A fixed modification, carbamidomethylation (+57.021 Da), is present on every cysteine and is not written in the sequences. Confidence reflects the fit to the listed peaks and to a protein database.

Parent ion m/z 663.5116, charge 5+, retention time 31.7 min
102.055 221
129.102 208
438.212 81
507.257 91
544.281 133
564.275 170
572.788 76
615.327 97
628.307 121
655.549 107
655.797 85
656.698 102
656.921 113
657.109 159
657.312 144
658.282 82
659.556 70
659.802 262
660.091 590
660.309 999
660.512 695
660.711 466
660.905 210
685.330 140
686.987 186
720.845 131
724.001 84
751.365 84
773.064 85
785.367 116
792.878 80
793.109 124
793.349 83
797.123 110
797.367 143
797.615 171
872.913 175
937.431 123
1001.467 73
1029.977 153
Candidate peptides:
- KPERTEASNNQGGAENEENKEKEEASNAPR	0.90
Chemical formula: C131H213N45O56
Calculated monoisotopic mass: 3312.5203 Da
Mass error: +0.4 ppm
Bonds covered: 10 of 29
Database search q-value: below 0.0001
Labelled peaks: 544.28 [y5], 615.33 [y6], 751.37 [y13(2+)], 872.91 [y15(2+)], 937.43 [y16(2+)], 1001.47 [y18(2+)], 1029.98 [y19(2+)], 686.99 [y19(3+)], 507.26 [b9(2+)], 564.28 [b10(2+)], 628.31 [b11(2+)], 438.21 [b12(3+)], 685.33 [b13(2+)], 720.85 [b14(2+)], 785.37 [b15(2+)], 102.06 [immonium E]

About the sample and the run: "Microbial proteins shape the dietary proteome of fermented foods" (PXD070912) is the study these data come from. Cleaved with trypsin. Mass spectrometer Orbitrap Exploris 480, fragmentation HCD.